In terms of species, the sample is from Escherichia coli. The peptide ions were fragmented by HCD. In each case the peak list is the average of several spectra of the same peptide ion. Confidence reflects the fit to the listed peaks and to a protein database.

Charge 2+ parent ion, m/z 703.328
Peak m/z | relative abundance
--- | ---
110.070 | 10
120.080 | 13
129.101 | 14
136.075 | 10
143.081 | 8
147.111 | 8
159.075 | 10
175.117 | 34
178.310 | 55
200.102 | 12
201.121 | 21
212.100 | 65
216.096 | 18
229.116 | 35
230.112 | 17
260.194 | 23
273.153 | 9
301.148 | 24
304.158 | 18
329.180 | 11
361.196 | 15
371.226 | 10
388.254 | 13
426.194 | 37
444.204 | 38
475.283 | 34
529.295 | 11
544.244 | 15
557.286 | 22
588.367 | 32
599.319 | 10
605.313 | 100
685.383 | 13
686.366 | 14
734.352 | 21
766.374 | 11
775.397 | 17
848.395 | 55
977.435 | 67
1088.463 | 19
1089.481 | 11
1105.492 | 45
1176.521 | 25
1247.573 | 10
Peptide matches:
  ASAAQENEPFWR, probability 0.99
Modifications: none
Formula: C62H88N18O20
Theoretical neutral mass: 1404.6422 Da
Explained intensity: 54%
Protein: Peptidase B (pepB, P37095)
Location: 333-344
Protein's organism: Escherichia coli
Residues the ladder does not order: A1-S2, P9-F10
Fragment annotation: 175.117 y1 +R; 361.196 y2 +W; 605.313 y4 +PF; 734.352 y5 +E; 848.395 y6 +N; 977.435 y7 +E; 1105.492 y8 +Q; 1176.521 y9 +A; 1247.573 y10 +A; 159.075 b2 +AS; 230.112 b3 +A; 301.148 b4 +A; 1088.463 y8-NH3; 544.244 y8-H2O^2; 212.100 b3-H2O; 273.153 a4; 143.081 AA internal; 200.102 AQ internal; 120.080 imm(F); 1089.481 y8-NH3+i